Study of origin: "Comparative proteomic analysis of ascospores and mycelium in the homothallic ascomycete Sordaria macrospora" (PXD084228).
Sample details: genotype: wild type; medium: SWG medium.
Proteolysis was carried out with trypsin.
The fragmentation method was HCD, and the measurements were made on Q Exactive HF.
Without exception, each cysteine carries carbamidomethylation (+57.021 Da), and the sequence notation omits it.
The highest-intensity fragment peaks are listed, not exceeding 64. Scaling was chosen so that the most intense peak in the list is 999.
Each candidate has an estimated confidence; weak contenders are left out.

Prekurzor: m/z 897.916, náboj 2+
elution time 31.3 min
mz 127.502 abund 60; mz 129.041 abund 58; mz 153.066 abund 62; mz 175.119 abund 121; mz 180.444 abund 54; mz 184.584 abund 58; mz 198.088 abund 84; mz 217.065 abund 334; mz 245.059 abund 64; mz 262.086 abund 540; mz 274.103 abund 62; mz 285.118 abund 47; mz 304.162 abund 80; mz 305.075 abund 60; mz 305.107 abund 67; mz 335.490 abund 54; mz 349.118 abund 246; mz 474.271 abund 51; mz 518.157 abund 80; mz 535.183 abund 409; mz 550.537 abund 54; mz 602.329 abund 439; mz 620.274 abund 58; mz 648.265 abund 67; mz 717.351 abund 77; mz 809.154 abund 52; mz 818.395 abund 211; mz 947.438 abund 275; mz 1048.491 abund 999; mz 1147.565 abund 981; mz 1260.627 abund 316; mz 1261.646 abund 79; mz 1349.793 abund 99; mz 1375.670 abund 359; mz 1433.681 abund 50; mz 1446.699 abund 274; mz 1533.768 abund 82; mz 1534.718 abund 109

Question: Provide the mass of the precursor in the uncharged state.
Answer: 1793.817 Da, calculated as (m/z − 1.00728) × 2.

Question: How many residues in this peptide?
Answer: 16 residues.

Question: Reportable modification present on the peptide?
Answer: Yes, the peptide has oxidation on M1.

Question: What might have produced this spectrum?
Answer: M(+15.99)NSADIVTETDQAVER (0.99)

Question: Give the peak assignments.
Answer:
  175.12 y1
  304.16 y2
  474.27 y4
  602.33 y5
  717.35 y6
  818.40 y7
  947.44 y8
  1048.49 y9
  1147.57 y10
  1260.63 y11
  1375.67 y12
  1446.70 y13
  262.09 b2
  349.12 b3
  535.18 b5
  648.27 b6
  198.09 b2-CH4SO
  245.06 b2-NH3
  285.12 b3-CH4SO
  518.16 b5-NH3
  620.27 a6
  274.10 int(SAD)

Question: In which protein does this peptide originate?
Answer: Inositol-1-monophosphatase (SMACR_00999, A0A8S8ZN28), residues 38 to 53.

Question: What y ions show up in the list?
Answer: y1, y2, y4, y5, y6, y7, y8, y9, y10, y11, y12 and y13.